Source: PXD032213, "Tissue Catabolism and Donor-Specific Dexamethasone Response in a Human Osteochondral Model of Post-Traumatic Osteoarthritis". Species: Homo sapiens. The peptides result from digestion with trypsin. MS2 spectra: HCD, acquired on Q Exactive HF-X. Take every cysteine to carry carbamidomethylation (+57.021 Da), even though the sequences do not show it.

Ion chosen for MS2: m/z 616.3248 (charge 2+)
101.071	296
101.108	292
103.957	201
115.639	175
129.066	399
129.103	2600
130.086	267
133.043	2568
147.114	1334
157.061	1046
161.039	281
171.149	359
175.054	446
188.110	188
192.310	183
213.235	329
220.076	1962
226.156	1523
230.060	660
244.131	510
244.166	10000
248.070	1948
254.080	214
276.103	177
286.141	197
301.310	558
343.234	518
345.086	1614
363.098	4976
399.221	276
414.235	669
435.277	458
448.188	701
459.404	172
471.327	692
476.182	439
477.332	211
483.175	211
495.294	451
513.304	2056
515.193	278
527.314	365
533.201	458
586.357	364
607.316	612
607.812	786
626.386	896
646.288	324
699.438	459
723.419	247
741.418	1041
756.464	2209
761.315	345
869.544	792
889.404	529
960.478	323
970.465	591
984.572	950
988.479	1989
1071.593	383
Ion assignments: Imm-K = 101.108, y1-H2O+ = 129.103, y1-NH3+ = 130.086, a1+ = 133.043, y1+ = 147.114, a2+ = 220.076, y2-H2O+ = 226.156, b2-H2O+ = 230.060, int. DK = 244.131, y2+ = 244.166, b2+ = 248.070, int. DLG = 286.141, y3+ = 343.234, b3-H2O+ = 345.086, b3+ = 363.098, int. DLGL = 399.221, int. GLDK = 414.235, y8++ = 435.277, a4+ = 448.188, y4+ = 471.327, b4+ = 476.182, b5-H2O+ = 515.193, b5+ = 533.201, y5+ = 586.357, prec-H2O++ = 607.316, prec-NH3++ = 607.812, b6+ = 646.288, y6+ = 699.438, y7+ = 756.464, b7+ = 761.315, y8+ = 869.544, b8+ = 889.404, a9+ = 960.478, b9-H2O+ = 970.465, y9+ = 984.572, b9+ = 988.479, y10+ = 1071.593
Putative IDs:
#1 CSDLGLDKVPK - 0.99
Mods: only the fixed ones; Formula: C52H90N14O18S; Theoretical neutral mass: 1230.6278 Da; Error: +5.9 ppm; Intensity explained: 81%; Protein match: Decorin (DCN, P07585); Position in protein: 67-77; Taxon: Homo sapiens; Cleavage: one end was not made by the enzyme